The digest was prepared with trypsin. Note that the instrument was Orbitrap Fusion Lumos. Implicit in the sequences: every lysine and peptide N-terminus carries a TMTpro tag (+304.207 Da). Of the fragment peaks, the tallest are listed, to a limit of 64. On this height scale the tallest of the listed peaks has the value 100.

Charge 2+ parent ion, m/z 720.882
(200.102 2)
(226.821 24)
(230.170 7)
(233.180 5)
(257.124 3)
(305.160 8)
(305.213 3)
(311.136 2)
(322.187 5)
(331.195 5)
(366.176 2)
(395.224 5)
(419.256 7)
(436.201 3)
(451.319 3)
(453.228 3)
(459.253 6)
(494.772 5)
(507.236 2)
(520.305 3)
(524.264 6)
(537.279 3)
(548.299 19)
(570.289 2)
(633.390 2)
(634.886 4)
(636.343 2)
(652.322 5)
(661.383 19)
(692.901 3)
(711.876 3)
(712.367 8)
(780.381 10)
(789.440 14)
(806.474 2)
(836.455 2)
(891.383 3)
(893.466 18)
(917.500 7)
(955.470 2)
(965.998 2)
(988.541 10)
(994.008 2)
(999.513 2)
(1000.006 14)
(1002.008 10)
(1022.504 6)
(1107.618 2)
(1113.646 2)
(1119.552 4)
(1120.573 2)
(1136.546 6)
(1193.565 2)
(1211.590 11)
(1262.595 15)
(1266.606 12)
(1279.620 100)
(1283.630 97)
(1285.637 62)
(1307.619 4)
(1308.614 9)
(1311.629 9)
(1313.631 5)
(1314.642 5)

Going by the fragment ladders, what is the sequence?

Charge 2+ and m/z 720.882 put the neutral mass of the precursor at 1439.749 Da.

Starting from water plus a proton (19.018), the y series reads from the C-terminus:
y2 322.187: +303.169 = maybe F + R; order not shown
y3 453.228: +131.041 = M
y4 524.264: +71.036 = A
y5 652.322: +128.058 = Q
y6 780.381: +128.059 = Q
y7 893.466: +113.085 = L/I
y8 1022.504: +129.038 = E
Delta mass, final y ion to intact peptide (MH+): 418.25 = N with the terminal +304.21

b ions in order from the N-terminus, measured from a proton (1.007):
b1 419.256: +418.249 = N with the terminal +304.21
b2 548.299: +129.043 = E
b3 661.383: +113.084 = L/I
b4 789.440: +128.057 = Q
b5 917.500: +128.060 = Q
b6 988.541: +71.041 = A
What is left from the last b ion to MH+ less water: 434.21 = a gap of unknown composition

These singly charged ions give only part of the sequence: NELQQAM<303.169>. Mass does not tell L from I, so L stands for either.

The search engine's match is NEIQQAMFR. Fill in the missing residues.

FR weighs 303.170, for the gap of 303.169.
Peptide mass: 1439.752 Da (calculated).

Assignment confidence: almost certain, 99%
Peak labels: 661.383 is b3 | 548.299 is b2 | 893.466 is y7 | 789.440 is b4 | 988.541 is b6 | 780.381 is y6 | 712.367 is precursor-NH3^2+ | 305.160 is y2-NH3 | 419.256 is b1 | 917.500 is b5 | 524.264 is y4 | 1022.504 is y8 | 652.322 is y5 | 322.187 is y2 | 711.876 is precursor-H2O^2+ | 520.305 is a2 | 453.228 is y3 | 305.213 is whole tag | 436.201 is y3-NH3 | 633.390 is a3 | 507.236 is y4-NH3